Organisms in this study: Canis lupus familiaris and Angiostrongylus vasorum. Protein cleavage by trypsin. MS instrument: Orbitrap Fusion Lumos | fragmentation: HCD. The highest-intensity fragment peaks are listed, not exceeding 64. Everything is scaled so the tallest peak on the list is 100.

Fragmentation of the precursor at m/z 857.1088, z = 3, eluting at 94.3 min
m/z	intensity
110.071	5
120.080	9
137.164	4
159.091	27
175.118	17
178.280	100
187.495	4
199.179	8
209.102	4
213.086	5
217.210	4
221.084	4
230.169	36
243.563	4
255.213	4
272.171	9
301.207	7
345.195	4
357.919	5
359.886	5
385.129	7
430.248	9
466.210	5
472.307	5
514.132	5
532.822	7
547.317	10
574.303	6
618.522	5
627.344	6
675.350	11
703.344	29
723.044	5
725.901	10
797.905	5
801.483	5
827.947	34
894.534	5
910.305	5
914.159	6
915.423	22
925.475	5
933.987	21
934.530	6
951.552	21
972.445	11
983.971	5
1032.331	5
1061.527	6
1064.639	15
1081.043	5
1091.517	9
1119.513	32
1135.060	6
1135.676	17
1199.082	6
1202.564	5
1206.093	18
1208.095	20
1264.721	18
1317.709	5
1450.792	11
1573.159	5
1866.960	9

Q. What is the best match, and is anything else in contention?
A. (+229.16)-AEGSEPDGFWEALGGK(+229.16)AAYR
Estimated probability: 99%
Next best: none

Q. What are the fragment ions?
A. y1 +R (175.118); y6 (894.534); y7 +G (951.552); y8 +L (1064.639); y8²⁺ (532.822); y9 +A (1135.676); y10 +E (1264.721); y11 +W (1450.792); y11²⁺ (725.901); y13²⁺ +GF (827.947); y15 +PD (1866.960); y15²⁺ (933.987); y19²⁺ (1135.060); b1 +(+229.16)-A (301.207); b2 +E (430.248); b4 +GS (574.303); b5 +E (703.344); b7 +PD (915.423); b8 +G (972.445); b9 +F (1119.513); b17²⁺ (1081.043); y7-NH3 (934.530); y15-NH3²⁺ (925.475); y18-H2O²⁺ (1061.527); a5 (675.350); a9 (1091.517); int PD (213.086); int GGK(+229.16) (472.307); imm. F (120.080); imm. W (159.091); whole tag (230.169)

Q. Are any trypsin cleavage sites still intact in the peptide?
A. 1 skipped, after K16.